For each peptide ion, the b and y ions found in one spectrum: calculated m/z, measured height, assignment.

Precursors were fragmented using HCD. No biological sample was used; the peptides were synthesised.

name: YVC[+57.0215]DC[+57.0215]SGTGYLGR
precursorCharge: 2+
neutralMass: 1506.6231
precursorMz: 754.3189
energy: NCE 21
mz: [175.119, 232.140, 263.139, 345.224, 423.170, 508.288, 538.197, 565.309, 623.253, 666.357, 672.787, 698.227, 723.378, 785.259, 810.410, 842.281, 943.328, 970.441, 1000.350, 1085.468, 1163.413, 1245.499, 1276.497]
height: [3, 16, 23, 11, 16, 4, 7, 11, 100, 5, 9, 5, 15, 4, 15, 2, 3, 14, 1, 19, 3, 38, 5]
ion: ["y1+", "y2+", "b2+", "y3+", "b3+", "y4+", "b4+", "y5+", "y11++", "y6+", "y12++", "b5+", "y7+", "b6+", "y8+", "b7+", "b8+", "y9+", "b9+", "y10+", "b10+", "y11+", "b11+"]

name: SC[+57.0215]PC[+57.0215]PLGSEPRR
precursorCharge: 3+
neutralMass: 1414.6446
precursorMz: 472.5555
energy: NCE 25
mz: [248.070, 428.273, 456.257, 536.272, 584.798, 911.506]
height: [11, 1, 10, 3, 100, 2]
ion: ["b2+", "y3+", "y8++", "y9++", "y10++", "y8+"]

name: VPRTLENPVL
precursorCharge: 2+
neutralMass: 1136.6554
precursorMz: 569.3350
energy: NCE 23
mz: [132.102, 197.128, 328.223, 405.727, 442.266, 454.253, 503.788, 519.801, 567.361, 696.404, 810.447, 907.500, 1006.568]
height: [2, 5, 14, 21, 2, 100, 42, 1, 1, 6, 68, 1, 4]
ion: ["y1+", "b2+", "y3+", "b7++", "y4+", "b8++", "b9++", "y9++", "b5+", "b6+", "b7+", "b8+", "b9+"]

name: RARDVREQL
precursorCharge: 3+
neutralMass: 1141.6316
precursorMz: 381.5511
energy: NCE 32
mz: [132.102, 192.627, 228.146, 250.140, 299.675, 377.725, 442.246, 458.254, 493.773, 499.274, 506.276, 545.304, 598.342, 644.373, 759.400]
height: [30, 22, 13, 100, 21, 9, 74, 5, 17, 7, 3, 6, 6, 39, 8]
ion: ["y1+", "b3++", "b2+", "b4++", "b5++", "b6++", "b7++", "y7++", "y8++", "b4+", "b8++", "y4+", "b5+", "y5+", "y6+"]

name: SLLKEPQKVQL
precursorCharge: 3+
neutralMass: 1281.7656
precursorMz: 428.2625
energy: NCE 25
mz: [132.102, 201.123, 260.160, 314.207, 356.721, 485.290, 487.324, 541.832, 571.345, 576.343, 598.374, 615.382, 712.435, 841.478]
height: [6, 26, 4, 1, 5, 24, 4, 100, 3, 3, 7, 1, 28, 14]
ion: ["y1+", "b2+", "y2+", "b3+", "y6++", "y8++", "y4+", "y9++", "b5+", "b10++", "y10++", "y5+", "y6+", "y7+"]